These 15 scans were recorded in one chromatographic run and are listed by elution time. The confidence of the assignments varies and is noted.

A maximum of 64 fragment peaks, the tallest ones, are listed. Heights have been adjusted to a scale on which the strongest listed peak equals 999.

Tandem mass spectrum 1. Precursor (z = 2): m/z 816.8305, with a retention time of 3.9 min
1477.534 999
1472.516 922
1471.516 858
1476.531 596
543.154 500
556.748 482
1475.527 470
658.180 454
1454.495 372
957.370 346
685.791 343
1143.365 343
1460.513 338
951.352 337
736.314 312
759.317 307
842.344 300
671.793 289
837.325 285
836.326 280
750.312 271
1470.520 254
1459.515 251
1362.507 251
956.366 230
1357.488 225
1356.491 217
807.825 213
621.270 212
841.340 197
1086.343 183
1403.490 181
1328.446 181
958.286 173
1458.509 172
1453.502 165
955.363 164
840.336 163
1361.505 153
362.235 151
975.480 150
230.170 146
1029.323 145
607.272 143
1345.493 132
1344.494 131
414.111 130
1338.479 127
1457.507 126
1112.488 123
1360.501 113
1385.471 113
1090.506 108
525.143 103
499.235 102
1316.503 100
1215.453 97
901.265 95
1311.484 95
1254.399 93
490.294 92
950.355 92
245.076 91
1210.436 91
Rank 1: unknown
Observed mass: 1631.646 Da

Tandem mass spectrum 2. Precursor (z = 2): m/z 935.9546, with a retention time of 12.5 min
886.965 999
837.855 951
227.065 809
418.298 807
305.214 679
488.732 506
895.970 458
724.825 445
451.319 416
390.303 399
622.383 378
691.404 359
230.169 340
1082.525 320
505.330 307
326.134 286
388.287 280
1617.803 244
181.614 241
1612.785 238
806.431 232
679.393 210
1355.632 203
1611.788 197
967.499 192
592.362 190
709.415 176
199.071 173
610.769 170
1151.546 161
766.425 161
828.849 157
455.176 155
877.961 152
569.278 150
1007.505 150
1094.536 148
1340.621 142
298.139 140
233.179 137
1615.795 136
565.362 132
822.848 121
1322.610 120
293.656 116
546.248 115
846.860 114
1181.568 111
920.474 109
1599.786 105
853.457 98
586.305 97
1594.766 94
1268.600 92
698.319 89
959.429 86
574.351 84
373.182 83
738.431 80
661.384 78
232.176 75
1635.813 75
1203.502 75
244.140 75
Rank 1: [+304.2071]-LSSSSSNDS[+79.9663]GNK[+304.2071] (99%)
Modified residues: a TMTpro tag on the N-terminus, phosphorylation on S9 and a TMTpro tag on K12
Mass error: -1.1 ppm
Observed mass: 1869.895 Da
Fragment assignments: 886.965 parent-H3PO4^2+, 418.298 b1, 305.214 whole tag, 451.319 y1, 390.303 a1, 622.383 y3, 691.404 y4-H3PO4, 1082.525 b8, 505.330 b2, 806.431 y5-H3PO4, 679.393 b4, 1355.632 y11-H3PO4, 967.499 b7, 592.362 b3, 1151.546 b9-H3PO4, 766.425 b5, 1007.505 y7-H3PO4, 1094.536 y8-H3PO4, 565.362 y2, 1322.610 b11-H3PO4, 1181.568 y9-H3PO4, 920.474 y6-H3PO4, 853.457 b6, 1268.600 y10-H3PO4, 574.351 b3-H2O, 738.431 a5, 661.384 b4-H2O

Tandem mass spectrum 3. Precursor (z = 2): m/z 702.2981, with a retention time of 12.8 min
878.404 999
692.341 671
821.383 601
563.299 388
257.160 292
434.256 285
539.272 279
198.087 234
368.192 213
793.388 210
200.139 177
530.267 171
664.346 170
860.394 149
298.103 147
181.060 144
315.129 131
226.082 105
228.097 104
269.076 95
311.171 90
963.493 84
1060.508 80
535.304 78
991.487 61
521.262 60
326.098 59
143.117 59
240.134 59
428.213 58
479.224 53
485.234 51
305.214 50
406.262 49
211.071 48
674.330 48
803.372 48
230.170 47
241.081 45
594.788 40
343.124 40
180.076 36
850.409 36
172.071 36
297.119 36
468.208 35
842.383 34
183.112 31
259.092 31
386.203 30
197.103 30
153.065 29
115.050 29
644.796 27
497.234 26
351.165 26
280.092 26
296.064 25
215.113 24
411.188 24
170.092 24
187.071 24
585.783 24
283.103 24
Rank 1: no reliable match
Observed mass: 1402.582 Da

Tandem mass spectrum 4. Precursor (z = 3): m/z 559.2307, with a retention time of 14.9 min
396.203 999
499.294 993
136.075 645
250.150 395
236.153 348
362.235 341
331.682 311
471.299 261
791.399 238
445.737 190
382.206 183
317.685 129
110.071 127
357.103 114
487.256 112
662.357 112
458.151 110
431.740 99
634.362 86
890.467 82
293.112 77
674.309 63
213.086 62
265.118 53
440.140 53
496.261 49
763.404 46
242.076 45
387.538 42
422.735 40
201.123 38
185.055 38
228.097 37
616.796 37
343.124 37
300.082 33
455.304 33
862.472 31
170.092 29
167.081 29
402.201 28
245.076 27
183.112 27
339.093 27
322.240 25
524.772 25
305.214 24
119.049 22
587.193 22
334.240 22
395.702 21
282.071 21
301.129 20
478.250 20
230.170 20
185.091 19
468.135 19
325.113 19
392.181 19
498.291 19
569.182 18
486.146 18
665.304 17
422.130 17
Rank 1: unassigned
Observed mass: 1674.670 Da

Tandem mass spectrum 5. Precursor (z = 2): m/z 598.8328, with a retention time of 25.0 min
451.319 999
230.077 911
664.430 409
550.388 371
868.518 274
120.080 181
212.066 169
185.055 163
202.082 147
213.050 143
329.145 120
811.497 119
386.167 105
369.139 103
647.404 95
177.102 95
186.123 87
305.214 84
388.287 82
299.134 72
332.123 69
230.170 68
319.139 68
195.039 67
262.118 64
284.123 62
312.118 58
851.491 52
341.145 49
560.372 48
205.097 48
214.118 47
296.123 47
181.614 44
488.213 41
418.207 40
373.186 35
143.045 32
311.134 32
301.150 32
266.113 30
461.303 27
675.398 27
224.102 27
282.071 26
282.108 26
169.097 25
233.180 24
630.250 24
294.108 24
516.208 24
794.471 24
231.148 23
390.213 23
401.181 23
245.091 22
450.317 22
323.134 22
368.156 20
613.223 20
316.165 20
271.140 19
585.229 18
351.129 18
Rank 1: [+42.0106]-ASQGFVNK[+304.2071] (15%) / [+42.0106]-ASGQFVNK[+304.2071] (15%) / [+42.0106]-ASGQFNVK[+304.2071] (5%)
The order of two neighbouring residues is in doubt.
Observed mass: 1195.651 Da
Fragment assignments (top candidate): 451.319 y1, 664.430 y3, 868.518 y5, 120.080 imm F, 329.145 b3, 811.497 y4, 386.167 b4, 369.139 b4-NH3, 647.404 y3-NH3, 177.102 internal-GF-CO, 186.123 internal-VN-CO, 305.214 whole tag, 312.118 b3-NH3, 851.491 y5-NH3, 205.097 internal-GF, 214.118 internal-VN, 418.207 internal-GFVN, 311.134 b3-H2O, 301.150 a3, 516.208 b5-NH3, 794.471 y4-NH3, 368.156 b4-H2O

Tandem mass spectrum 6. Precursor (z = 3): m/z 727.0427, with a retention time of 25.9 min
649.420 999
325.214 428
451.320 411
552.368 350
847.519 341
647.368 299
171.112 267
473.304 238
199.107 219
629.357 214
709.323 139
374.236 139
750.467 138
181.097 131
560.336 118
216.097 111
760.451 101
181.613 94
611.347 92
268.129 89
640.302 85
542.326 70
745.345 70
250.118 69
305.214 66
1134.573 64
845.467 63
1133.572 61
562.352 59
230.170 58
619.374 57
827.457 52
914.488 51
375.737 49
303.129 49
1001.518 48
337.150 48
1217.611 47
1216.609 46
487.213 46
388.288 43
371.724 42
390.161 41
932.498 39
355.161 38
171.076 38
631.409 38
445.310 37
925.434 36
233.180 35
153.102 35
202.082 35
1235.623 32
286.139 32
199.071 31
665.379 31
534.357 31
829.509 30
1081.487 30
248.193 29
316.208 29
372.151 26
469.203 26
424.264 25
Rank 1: [+304.2071]-S[+79.9663]VSSPTSSNTPTPTK[+304.2071] (95%)
Modified residues: a TMTpro tag on the N-terminus, phosphorylation on S1 and a TMTpro tag on K15
Mass error: -0.2 ppm
Observed mass: 2178.106 Da
Fragment assignments: 649.420 y3, 325.214 y3^2+, 451.320 y1, 552.368 y2, 847.519 y5, 647.368 b4-H3PO4, 171.112 internal-PT-CO, 473.304 b2-H3PO4, 199.107 internal-PT, 750.467 y4, 181.097 internal-PT-H2O, 560.336 b3-H3PO4, 216.097 internal-NT, 268.129 internal-SPT-H2O, 640.302 b3-H2O, 745.345 b4, 305.214 whole tag, 1134.573 b9-H3PO4 iso1, 845.467 b6-H3PO4, 1133.572 b9-H3PO4, 375.737 y4^2+, 303.129 internal-SNT, 487.213 internal-PTSSN, 390.161 internal-TSSN, 932.498 b7-H3PO4, 631.409 y3-H2O, 925.434 b6-H2O, 202.082 internal-SN, 286.139 internal-SPT, 534.357 y2-H2O, 829.509 y5-H2O, 316.208 y3-H2O^2+, 424.264 y5^2+

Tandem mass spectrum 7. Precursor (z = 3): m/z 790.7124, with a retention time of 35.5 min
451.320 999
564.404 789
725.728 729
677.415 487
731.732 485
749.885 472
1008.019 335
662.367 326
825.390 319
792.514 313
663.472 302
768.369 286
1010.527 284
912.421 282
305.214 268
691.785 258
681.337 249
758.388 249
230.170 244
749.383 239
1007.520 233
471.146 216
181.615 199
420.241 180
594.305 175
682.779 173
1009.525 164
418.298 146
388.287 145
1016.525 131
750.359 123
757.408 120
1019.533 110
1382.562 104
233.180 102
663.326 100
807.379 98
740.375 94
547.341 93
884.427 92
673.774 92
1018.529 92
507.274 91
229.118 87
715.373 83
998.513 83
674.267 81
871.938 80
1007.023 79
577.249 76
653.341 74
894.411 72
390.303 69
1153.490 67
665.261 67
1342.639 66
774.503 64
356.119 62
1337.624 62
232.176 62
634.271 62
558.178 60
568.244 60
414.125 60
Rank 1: [+304.2071]-LEDQLS[+79.9663]EGRNS[+79.9663]PEK[+304.2071] (35%)
Observed mass: 2369.115 Da
Fragment assignments: 451.320 y1, 677.415 y3, 662.367 b3, 305.214 whole tag, 418.298 b1, 547.341 b2, 390.303 a1

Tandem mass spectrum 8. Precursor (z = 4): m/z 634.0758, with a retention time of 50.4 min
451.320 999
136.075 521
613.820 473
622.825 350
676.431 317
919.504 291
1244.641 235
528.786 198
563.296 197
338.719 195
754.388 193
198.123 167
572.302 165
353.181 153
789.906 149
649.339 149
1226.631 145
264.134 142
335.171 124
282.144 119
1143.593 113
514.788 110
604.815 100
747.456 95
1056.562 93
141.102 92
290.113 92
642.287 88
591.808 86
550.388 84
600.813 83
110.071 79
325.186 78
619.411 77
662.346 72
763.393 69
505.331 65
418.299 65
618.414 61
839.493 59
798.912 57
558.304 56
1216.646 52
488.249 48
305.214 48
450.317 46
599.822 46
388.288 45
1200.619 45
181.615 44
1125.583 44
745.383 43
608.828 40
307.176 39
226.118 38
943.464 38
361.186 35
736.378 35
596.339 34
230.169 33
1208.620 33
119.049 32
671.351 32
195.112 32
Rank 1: [+304.2071]-LSLEGDHSTPPSAYGS[+79.9663]VK[+304.2071] (99%)
Modified residues: a TMTpro tag on the N-terminus, phosphorylation on S16 and a TMTpro tag on K18
Mass error: -0.7 ppm
Observed mass: 2532.274 Da
Fragment assignments: 451.320 y1, 136.075 imm Y, 613.820 b9-H2O^2+, 622.825 b9^2+, 676.431 y4-H3PO4, 919.504 b6, 1244.641 b9, 528.786 b7^2+, 563.296 b8-H2O^2+, 338.719 y4-H3PO4^2+, 754.388 b12-H2O^2+, 572.302 b8^2+, 353.181 internal-PPSA, 789.906 b13-H2O^2+, 1226.631 b9-H2O, 264.134 internal-PPS-H2O, 282.144 internal-PPS, 1143.593 b8, 747.456 b4, 1056.562 b7, 550.388 y2, 110.071 imm H, 619.411 y3-H3PO4, 662.346 b10-H2O^2+, 763.393 b12^2+, 505.331 b2, 418.299 b1, 618.414 b3, 839.493 y5-H3PO4, 798.912 b13^2+, 1216.646 a9, 305.214 whole tag, 1125.583 b8-H2O, 943.464 b16-H3PO4^2+, 596.339 y9-H3PO4^2+, 671.351 b10^2+, 195.112 internal-PP

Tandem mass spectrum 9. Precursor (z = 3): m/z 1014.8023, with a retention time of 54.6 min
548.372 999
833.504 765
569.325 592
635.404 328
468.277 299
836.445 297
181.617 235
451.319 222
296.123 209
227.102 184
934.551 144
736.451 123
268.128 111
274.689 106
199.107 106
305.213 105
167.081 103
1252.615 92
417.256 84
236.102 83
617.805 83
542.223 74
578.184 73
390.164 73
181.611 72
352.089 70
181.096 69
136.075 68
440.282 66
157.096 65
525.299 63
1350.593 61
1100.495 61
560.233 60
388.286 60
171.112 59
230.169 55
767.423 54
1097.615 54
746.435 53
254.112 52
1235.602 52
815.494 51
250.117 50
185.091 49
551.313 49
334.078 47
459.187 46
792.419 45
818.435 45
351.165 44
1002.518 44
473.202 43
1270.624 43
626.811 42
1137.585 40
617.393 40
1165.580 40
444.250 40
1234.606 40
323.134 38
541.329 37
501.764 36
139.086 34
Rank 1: [+304.2071]-YTPTS[+79.9663]PSYSPSS[+79.9663]PEYTPTSPK[+304.2071] (55%) / [+304.2071]-YTPTS[+79.9663]PSYS[+79.9663]PSSPEYTPTSPK[+304.2071] (20%) / [+304.2071]-YTPTS[+79.9663]PSYSPS[+79.9663]SPEYTPTSPK[+304.2071] (15%) / [+304.2071]-YTPTS[+79.9663]PS[+79.9663]YSPSSPEYTPTSPK[+304.2071] (10%)
Localization is not certain.
Observed mass: 3041.385 Da
Fragment assignments (top candidate): 548.372 y2, 833.504 y5, 569.325 b2, 635.404 y3, 468.277 b1, 836.445 b5-H3PO4, 451.319 y1, 227.102 internal-PE, 934.551 y6, 736.451 y4, 274.689 y2^2+, 199.107 internal-TP, 305.213 whole tag, 167.081 internal-PS-H2O, 417.256 y5^2+, 578.184 internal-PSS[+79.9663]PE, 390.164 internal-PEY, 352.089 internal-S[+79.9663]PS, 181.096 internal-TP-H2O, 136.075 imm Y, 440.282 a1, 157.096 internal-PS-CO, 1350.593 b9-H2O, 1100.495 b7-H2O, 171.112 internal-TP-CO, 767.423 b4, 1097.615 y7, 815.494 y5-H2O, 185.091 internal-PS, 551.313 b2-H2O, 334.078 internal-S[+79.9663]PS-H2O, 1270.624 b9-H3PO4, 617.393 y3-H2O, 541.329 a2

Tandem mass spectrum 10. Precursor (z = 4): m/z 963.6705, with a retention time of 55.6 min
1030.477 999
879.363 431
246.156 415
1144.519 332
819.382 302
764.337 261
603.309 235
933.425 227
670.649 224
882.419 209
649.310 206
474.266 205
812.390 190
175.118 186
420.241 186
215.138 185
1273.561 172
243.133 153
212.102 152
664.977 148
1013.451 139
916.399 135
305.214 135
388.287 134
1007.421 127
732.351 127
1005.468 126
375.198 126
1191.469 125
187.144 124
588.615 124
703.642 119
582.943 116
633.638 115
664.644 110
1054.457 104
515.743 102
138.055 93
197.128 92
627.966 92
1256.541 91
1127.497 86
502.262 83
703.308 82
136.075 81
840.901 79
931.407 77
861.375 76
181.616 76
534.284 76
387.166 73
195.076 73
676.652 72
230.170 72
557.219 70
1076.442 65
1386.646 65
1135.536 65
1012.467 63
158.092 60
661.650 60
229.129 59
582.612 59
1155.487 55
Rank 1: [+304.2071]-DNDDDQS[+79.9663]DK[+304.2071]GT[+79.9663]YTIELENPNSEEVEAR (70%) / [+304.2071]-DNDDDQS[+79.9663]DK[+304.2071]GTYT[+79.9663]IELENPNSEEVEAR (15%) / [+304.2071]-DNDDDQS[+79.9663]DK[+304.2071]GTY[+79.9663]TIELENPNSEEVEAR (10%)
Localization is not certain.
Observed mass: 3850.653 Da
Fragment assignments (top candidate): 1030.477 y9, 879.363 b5, 246.156 y2, 1144.519 y10, 819.382 y7, 764.337 b4, 603.309 y5, 933.425 y8, 649.310 b3, 474.266 y4, 812.390 b9-H3PO4^2+, 175.118 y1, 420.241 b1, 215.138 internal-TI, 1273.561 y11, 243.133 internal-IE, 212.102 internal-NP, 1013.451 y9-NH3, 916.399 y8-NH3, 305.214 whole tag, 1007.421 b6, 732.351 y6, 375.198 y3, 1191.469 b8-H3PO4, 187.144 internal-TI-CO, 515.743 y9^2+, 197.128 internal-TI-H2O, 1256.541 y11-NH3, 1127.497 y10-NH3, 136.075 imm Y, 840.901 b10-H3PO4^2+, 931.407 b11-H3PO4^2+, 861.375 b9^2+, 534.284 b2, 557.219 internal-PNSEE, 1076.442 b7-H3PO4, 1386.646 y12, 1012.467 y9-H2O, 158.092 y1-NH3, 229.129 y2-NH3

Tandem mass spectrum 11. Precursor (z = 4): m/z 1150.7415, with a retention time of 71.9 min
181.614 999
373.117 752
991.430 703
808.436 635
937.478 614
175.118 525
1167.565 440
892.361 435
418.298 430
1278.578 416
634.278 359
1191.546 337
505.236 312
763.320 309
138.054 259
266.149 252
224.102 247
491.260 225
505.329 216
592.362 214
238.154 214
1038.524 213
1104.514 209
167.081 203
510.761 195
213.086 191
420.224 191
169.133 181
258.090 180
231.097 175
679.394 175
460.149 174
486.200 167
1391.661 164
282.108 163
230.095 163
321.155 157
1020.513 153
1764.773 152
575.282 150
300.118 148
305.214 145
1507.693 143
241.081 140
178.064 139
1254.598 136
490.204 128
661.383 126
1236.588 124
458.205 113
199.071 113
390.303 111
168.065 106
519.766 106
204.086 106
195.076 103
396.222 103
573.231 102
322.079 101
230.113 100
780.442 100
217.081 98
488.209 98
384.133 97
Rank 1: [+304.2071]-LSSSEETESTQC[+57.0215]C[+57.0215]PGS[+79.9663]PVAQTESPC[+57.0215]DLSSIVEEENTDR (45%) / [+304.2071]-LSSSEETESTQC[+57.0215]C[+57.0215]PGSPVAQTES[+79.9663]PC[+57.0215]DLSSIVEEENTDR (45%) / [+304.2071]-LSSSEETESTQC[+57.0215]C[+57.0215]PGSPVAQT[+79.9663]ESPC[+57.0215]DLSSIVEEENTDR (5%)
Localization is not certain.
Observed mass: 4598.937 Da
Fragment assignments (top candidate): 373.117 internal-PC[+57.0215]D, 991.430 y8, 808.436 b5, 937.478 b6, 175.118 y1, 1167.565 b8, 892.361 y7, 418.298 b1, 1278.578 y11, 634.278 y5, 1191.546 y10, 505.236 y4, 763.320 y6, 505.329 b2, 592.362 b3, 1038.524 b7, 1104.514 y9, 213.086 internal-ET-H2O, 258.090 internal-C[+57.0215]P, 231.097 internal-ET, 679.394 b4, 460.149 internal-SPC[+57.0215]D, 486.200 internal-PC[+57.0215]DL, 1391.661 y12, 230.095 internal-C[+57.0215]P-CO, 1020.513 b7-H2O, 305.214 whole tag, 1254.598 b9, 661.383 b4-H2O, 1236.588 b9-H2O, 199.071 internal-SE-H2O, 390.303 a1, 396.222 internal-PVAQ, 573.231 internal-PC[+57.0215]DLS, 322.079 internal-PGS[+79.9663], 230.113 internal-TQ, 780.442 a5, 217.081 internal-SE, 488.209 y4-NH3

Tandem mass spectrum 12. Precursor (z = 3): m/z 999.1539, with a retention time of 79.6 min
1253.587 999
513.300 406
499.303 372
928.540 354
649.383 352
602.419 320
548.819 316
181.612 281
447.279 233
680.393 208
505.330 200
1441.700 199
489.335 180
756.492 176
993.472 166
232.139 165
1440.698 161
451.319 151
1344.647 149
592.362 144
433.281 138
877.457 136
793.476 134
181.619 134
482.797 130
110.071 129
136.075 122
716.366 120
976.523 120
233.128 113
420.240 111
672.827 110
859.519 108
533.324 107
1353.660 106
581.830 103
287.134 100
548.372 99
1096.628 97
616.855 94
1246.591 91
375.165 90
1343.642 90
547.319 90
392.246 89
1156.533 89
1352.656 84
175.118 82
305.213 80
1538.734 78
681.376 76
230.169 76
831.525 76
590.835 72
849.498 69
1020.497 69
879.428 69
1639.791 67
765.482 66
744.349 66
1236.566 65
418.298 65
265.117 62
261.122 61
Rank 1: [+304.2071]-LALPGHAESYNPPPEYLLS[+79.9663]EEER (99%)
Modified residues: a TMTpro tag on the N-terminus and phosphorylation on S19
Mass error: +2.1 ppm
Observed mass: 2994.440 Da
Fragment assignments: 602.419 b3, 447.279 b6^2+, 1441.700 y12-H3PO4 iso1, 489.335 b2, 756.492 b5, 993.472 parent-NH3^3+, 1440.698 y12-H3PO4, 482.797 b7^2+, 110.071 imm H, 136.075 imm Y, 581.830 b9-H2O^2+, 287.134 y2-NH3, 1246.591 y10-H3PO4, 375.165 internal-YNP, 1343.642 y11-H3PO4, 547.319 b8^2+, 175.118 y1, 305.213 whole tag, 590.835 b9^2+, 1020.497 y8-H3PO4, 744.349 y6-H3PO4, 418.298 b1

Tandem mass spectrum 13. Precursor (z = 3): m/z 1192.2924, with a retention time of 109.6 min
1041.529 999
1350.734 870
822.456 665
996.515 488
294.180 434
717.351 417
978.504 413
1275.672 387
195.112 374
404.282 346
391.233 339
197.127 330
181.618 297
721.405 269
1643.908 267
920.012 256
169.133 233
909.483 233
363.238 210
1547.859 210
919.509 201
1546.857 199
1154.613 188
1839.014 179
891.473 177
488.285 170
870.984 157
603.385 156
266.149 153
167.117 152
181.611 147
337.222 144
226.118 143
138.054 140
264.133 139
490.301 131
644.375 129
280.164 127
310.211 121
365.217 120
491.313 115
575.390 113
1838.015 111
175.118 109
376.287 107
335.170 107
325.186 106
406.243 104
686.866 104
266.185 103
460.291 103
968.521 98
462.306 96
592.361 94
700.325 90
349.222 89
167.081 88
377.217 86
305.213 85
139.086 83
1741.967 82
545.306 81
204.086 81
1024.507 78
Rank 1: [+304.2071]-VSTETSSPLS[+79.9663]PPAVPPPPVPVLPGAVPSQTER (98%)
Modified residues: a TMTpro tag on the N-terminus and phosphorylation on S10
Mass error: -2.9 ppm
Observed mass: 3573.855 Da
Fragment assignments: 1041.529 y10, 1350.734 y13, 822.456 b5, 996.515 b7, 294.180 internal-VPP, 717.351 y6, 978.504 b7-H2O, 1275.672 b10-H3PO4, 195.112 internal-PP, 404.282 b1, 391.233 internal-VPPP, 197.127 internal-VP, 721.405 b4, 1643.908 y16, 920.012 y18^2+ iso1, 169.133 internal-VP-CO, 909.483 b6, 1547.859 y15 iso1, 919.509 y18^2+, 1546.857 y15, 1154.613 y11, 1839.014 y18 iso1, 891.473 b6-H2O, 488.285 internal-PPPPV, 870.984 y17^2+, 603.385 internal-PPVPVL, 266.149 internal-PPA, 167.117 internal-PP-CO, 226.118 internal-PGA, 490.301 internal-PPVPV, 310.211 internal-PVL, 365.217 internal-PPAV, 491.313 b2, 1838.015 y18, 175.118 y1, 376.287 a1, 325.186 internal-PGAV, 968.521 a7, 592.361 b3, 700.325 y6-NH3, 305.213 whole tag, 1024.507 y10-NH3

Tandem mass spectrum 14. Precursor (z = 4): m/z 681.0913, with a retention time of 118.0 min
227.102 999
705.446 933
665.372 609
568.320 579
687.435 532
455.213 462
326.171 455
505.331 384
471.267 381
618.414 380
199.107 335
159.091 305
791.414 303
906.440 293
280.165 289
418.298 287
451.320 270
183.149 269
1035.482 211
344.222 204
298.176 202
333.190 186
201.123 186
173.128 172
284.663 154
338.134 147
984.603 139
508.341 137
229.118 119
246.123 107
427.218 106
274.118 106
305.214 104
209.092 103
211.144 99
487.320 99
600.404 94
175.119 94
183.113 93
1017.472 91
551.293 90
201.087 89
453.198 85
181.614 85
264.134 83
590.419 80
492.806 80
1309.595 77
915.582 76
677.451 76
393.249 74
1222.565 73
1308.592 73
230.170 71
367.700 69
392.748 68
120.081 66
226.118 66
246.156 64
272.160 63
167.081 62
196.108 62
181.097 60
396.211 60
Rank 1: [+304.2071]-LSLSPISLAESWEDGS[+79.9663]PPPQAR (99%)
Modified residues: a TMTpro tag on the N-terminus and phosphorylation on S16
Mass error: -0.8 ppm
Observed mass: 2720.336 Da
Fragment assignments: 705.446 b4, 665.372 y6, 568.320 y5, 687.435 b4-H2O, 505.331 b2, 471.267 y4, 618.414 b3, 159.091 imm W, 791.414 y8-H3PO4, 906.440 y9-H3PO4, 280.165 internal-LSP-H2O, 418.298 b1, 183.149 internal-PI-CO, 1035.482 y10-H3PO4, 298.176 internal-LSP, 333.190 y6^2+, 201.123 internal-SL, 173.128 internal-SL-CO, 284.663 y5^2+, 984.603 b7-H2O, 246.123 internal-SW-CO, 274.118 internal-SW, 305.214 whole tag, 211.144 internal-PI, 487.320 b2-H2O, 600.404 b3-H2O, 175.119 y1, 183.113 internal-SL-H2O, 551.293 y5-NH3, 201.087 internal-AE, 590.419 a3, 1309.595 y12-H3PO4 iso1, 915.582 b6, 677.451 a4, 1308.592 y12-H3PO4, 367.700 y7-H3PO4^2+, 226.118 internal-PQ, 246.156 y2, 272.160 internal-SLA, 396.211 y8-H3PO4^2+

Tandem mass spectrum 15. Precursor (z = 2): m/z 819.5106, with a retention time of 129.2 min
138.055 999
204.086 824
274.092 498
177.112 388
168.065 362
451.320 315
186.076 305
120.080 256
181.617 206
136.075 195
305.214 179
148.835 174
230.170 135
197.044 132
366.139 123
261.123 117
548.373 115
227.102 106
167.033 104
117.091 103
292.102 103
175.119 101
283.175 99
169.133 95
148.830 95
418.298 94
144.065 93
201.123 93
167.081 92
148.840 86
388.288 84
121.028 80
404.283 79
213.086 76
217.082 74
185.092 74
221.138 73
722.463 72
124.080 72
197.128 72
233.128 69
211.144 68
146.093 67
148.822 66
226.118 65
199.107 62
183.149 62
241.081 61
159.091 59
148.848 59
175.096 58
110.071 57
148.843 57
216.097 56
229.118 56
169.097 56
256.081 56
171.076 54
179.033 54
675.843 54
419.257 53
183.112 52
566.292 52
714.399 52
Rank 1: unidentified
Observed mass: 1637.007 Da

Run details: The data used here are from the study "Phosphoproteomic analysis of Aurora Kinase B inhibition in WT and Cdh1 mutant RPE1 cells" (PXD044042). In terms of species, the sample is from Homo sapiens. Sample conditions: strain: RPE1; material: cells; tmt mix: wild type and Cdh1 mutant, barasertib and untreated. The peptides come from proteins digested with trypsin. The mass spectrometer used was Orbitrap Eclipse, with HCD as the fragmentation method.